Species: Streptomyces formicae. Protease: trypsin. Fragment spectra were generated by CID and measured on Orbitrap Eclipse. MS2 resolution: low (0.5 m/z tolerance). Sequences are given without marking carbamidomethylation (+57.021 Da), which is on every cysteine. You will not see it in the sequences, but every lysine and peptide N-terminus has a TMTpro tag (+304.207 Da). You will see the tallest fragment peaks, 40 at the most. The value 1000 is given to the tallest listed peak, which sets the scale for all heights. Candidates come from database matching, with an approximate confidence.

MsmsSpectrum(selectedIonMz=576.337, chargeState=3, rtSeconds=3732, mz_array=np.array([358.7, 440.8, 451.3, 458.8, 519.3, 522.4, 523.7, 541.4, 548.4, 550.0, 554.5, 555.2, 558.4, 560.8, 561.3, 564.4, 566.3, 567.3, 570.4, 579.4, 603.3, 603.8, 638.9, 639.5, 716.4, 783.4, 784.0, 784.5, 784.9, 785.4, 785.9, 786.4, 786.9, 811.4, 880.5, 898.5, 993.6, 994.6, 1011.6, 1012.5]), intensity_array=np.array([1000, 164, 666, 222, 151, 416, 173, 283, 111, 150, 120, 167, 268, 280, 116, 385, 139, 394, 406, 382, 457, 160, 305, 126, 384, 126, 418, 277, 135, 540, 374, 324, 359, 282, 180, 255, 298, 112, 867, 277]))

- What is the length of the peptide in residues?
  Length: 10 residues.

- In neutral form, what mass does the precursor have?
  It is 1725.989 Da, since (m/z − 1.00728) × 3 gives that value.

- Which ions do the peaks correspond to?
  451.3 -> y1 +K; 522.4 -> y2 +A; 579.4 -> y3 +G; 716.4 -> y4 +H; 358.7 -> y4^2; 458.8 -> y6^2 +SL; 523.7 -> y7^2 +E; 519.3 -> b2 +TL; 811.4 -> b4 +YE; 898.5 -> b5 +S; 1011.6 -> b6 +L; 603.3 -> b8^2 +HG; 638.9 -> b9^2 +A; 561.3 -> y3-H2O; 880.5 -> b5-H2O; 440.8 -> b5-H2O^2; 993.6 -> b6-H2O; 783.4 -> a4; 570.4 -> prec-H2O^3; 994.6 -> b6-H2O isotope; 1012.5 -> b6 isotope

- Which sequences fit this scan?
  TLYESLHGAK, probability 0.99

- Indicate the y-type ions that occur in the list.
  y1, y2, y3, y4, y6 and y7.

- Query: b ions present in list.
  b2, b4, b5, b6, b8 and b9.

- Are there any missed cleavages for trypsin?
  None.

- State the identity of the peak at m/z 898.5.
  m/z 898.5: b5, the first 5 residues (TLYES), charge 1+.